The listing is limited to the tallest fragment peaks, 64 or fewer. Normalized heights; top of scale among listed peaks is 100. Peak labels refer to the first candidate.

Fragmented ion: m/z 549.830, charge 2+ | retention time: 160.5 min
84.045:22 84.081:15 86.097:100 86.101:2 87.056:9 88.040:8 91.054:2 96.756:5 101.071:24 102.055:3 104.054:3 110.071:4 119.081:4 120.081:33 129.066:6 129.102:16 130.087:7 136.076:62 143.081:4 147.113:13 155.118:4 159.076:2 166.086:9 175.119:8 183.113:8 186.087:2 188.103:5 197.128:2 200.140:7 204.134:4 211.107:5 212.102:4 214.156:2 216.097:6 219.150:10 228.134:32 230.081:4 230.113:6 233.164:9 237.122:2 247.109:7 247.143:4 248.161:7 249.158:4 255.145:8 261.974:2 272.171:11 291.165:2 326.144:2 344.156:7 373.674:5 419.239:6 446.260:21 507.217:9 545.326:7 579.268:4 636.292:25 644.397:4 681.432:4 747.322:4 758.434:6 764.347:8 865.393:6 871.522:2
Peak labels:
m/z 86.097: L/I immonium
m/z 228.134: b2
m/z 446.260: y4
m/z 129.102: y1-H2O
m/z 84.081: K-NH3 immonium
m/z 147.113: y1
m/z 87.056: N immonium
m/z 200.140: a2
m/z 130.087: y1-NH3
m/z 248.161: y2
m/z 545.326: y5
m/z 758.434: y7
m/z 211.107: b2-NH3
m/z 644.397: y6
m/z 871.522: y8
Sequences that fit:
1. LNLNVVPTTK, probability 0.99
Modified residues: none
Elemental formula: C49H87N13O15
Calculated monoisotopic mass: 1097.6445 Da
Explained intensity: 39%
Cleavages seen: 7 of 9
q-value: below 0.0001
Probable co-eluting peptide: NTQYIYTQGC(+57.02)FPR [z=3] - y1 175.119, b2 216.097, y2 272.171, b3 344.156, y3 419.239, b4 507.217, y4 579.268, y5 636.292, y6 764.347, y7 865.393

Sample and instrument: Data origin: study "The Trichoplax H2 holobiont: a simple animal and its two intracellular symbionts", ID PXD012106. Organism: Trichoplax sp. H2. Sample conditions: material: whole animals. enzyme=trypsin. Spectra were recorded on Q Exactive using HCD fragmentation.